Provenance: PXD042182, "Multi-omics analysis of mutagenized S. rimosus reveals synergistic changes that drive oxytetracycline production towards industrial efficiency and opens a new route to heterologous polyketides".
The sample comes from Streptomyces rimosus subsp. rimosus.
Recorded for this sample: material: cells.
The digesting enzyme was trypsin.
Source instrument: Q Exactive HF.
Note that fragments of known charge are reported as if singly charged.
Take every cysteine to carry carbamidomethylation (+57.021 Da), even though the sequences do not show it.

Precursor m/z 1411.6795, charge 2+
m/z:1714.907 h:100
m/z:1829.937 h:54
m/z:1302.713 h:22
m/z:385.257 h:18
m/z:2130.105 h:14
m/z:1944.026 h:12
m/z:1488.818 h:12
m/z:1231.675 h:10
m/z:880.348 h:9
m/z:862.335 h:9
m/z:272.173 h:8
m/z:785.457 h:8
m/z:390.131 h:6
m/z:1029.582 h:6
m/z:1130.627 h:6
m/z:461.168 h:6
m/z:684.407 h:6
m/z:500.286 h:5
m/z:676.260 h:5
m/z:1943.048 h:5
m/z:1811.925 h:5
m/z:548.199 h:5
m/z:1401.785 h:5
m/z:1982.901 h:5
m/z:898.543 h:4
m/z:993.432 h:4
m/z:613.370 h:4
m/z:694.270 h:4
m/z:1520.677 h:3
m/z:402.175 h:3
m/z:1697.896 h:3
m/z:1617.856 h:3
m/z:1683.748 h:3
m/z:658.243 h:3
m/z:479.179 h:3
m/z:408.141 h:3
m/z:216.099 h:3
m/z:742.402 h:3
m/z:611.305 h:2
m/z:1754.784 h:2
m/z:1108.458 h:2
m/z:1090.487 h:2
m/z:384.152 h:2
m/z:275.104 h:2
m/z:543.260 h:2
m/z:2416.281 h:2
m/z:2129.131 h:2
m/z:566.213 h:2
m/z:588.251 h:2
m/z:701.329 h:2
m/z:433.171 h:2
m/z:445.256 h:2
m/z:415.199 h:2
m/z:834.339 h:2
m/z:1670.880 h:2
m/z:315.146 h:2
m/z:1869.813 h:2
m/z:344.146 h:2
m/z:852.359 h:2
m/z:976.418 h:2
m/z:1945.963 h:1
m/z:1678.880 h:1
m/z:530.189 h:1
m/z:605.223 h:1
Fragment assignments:
216.099,internal SQ
272.173,y2
275.104,b2-H2O
315.146,internal QW
385.257,y3
390.131,b3-H2O
408.141,b3
415.199,internal WID
461.168,b4-H2O
479.179,b4
500.286,y4
543.260,internal QWID
548.199,b5-H2O
566.213,b5
613.370,y5
676.260,b6-H2O
684.407,y6
694.270,b6
785.457,y7
852.359,a7
862.335,b7-H2O
880.348,b7
898.543,y8
976.418,b8-NH3
993.432,b8
1029.582,y9
1108.458,b9
1130.627,y10
1231.675,y11
1302.713,y12
1401.785,y13
1488.818,y14
1520.677,b13
1617.856,y15
1697.896,y16-NH3
1714.907,y16
1811.925,y17-H2O
1829.937,y17
Suggested sequence: EYDASQWIDPESVATTMLTALDLPR (99%)
PTMs: none | Chemical formula: C124H192N30O43S | Monoisotopic mass: 2821.3480 Da | Intensity explained: 81% | Bonds covered: 21 of 24 | Source protein: Oxidoreductase (SRIMR7_11770, A0ABY3YYB3) | Position in protein: 192-216 | Taxon: Streptomyces rimosus | Measured neutral mass: 2821.344 Da